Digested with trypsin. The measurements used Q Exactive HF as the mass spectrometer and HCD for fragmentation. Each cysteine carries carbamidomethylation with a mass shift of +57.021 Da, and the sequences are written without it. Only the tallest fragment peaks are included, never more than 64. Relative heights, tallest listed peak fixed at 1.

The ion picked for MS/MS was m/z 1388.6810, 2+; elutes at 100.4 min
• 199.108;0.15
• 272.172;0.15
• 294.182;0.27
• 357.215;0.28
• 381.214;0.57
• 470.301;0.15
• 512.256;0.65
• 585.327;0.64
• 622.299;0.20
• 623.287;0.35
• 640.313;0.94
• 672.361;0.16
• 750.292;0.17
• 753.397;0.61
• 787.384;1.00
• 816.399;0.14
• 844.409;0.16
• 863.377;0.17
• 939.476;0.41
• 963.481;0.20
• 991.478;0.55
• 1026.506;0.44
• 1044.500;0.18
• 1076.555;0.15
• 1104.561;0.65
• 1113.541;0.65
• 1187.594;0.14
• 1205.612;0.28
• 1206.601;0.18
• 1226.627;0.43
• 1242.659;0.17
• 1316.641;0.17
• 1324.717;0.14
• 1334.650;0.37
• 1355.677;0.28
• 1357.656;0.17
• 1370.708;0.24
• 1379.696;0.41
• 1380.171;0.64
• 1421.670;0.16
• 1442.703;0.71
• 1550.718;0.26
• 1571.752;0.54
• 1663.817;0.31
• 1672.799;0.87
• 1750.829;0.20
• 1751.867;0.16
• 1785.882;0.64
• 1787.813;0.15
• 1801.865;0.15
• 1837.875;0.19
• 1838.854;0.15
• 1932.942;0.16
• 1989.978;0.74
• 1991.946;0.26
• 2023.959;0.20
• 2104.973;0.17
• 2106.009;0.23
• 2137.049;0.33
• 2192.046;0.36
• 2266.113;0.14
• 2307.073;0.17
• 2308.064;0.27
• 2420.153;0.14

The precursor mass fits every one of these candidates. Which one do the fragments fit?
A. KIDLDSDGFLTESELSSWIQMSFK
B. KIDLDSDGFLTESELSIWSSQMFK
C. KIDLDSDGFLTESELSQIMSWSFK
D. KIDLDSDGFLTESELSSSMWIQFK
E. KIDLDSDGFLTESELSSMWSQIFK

A fits best. b and y ions with a match: 37 for A, 31 for B, 31 for C, 31 for D and 31 for E.

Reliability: firm
Fragment assignments:
787.384: b7
640.313: y5
1672.799: y14
1989.978: y17
1442.703: y12
512.256: y4
1104.561: b10
1113.541: y9
1785.882: y15
1380.171: precursor-NH3++
585.327: b5
753.397: y6
381.214: y3
991.478: b9
1571.752: y13
1026.506: y8
1226.627: y10
939.476: y7
1334.650: b12
2192.046: y19
623.287: y5-NH3
2137.049: b19
1663.817: b15
357.215: b3
1205.612: b11
1355.677: y11
294.182: y2
2308.064: y20 iso1
1550.718: b14
622.299: y5-H2O
963.481: a9
2023.959: b18
1750.829: b16
1837.875: b17
1044.500: y18-NH3++
2307.073: y20
2104.973: y18
1316.641: b12-H2O
1421.670: b13
672.361: b6
844.409: b8
1932.942: y16
470.301: b4
1187.594: b11-H2O
2420.153: y21